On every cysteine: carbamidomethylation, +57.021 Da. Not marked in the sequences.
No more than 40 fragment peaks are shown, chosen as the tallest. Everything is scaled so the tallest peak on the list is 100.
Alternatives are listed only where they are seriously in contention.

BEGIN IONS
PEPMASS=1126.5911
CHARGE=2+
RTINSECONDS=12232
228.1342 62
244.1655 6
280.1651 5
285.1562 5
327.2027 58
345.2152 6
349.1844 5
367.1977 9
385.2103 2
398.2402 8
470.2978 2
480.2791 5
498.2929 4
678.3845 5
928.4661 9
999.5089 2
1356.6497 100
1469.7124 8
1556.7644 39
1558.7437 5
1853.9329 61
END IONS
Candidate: LNVAPSISLPMEASYGYITPK selected as M+1
Conf.: 0.90
Mods: none | Formula: C103H163N23O31S | Explained intensity: 88% | Neutral mass: 2251.168 Da (M+1 peak) | Order not shown by the fragments: L1-N2, P5-I7, S8-L9, P10-E12, A13-Y15, G16-I18, P20-K21
Peak labels: b2 (228.1342), y2 (244.1655), int. NVA (285.1562), b3 (327.2027), y3 (345.2152), int. PSIS (385.2103), b4 (398.2402), int. PSISL (498.2929), y6 (678.3845), y9 (999.5089), y12 (1356.6497), y14 (1556.7644), y17 (1853.9329)

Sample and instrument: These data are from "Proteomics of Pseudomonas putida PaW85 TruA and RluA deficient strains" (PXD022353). The specimen is from Pseudomonas putida KT2440. Recorded for this sample: strain: PaW85 (KT2440 isogenic); material: whole cells; genotype: truA deletion; medium: M9 glucose + casamino acids; time: mid-log phase. Proteins were digested with trypsin. The experiment used LTQ Orbitrap XL as its mass spectrometer.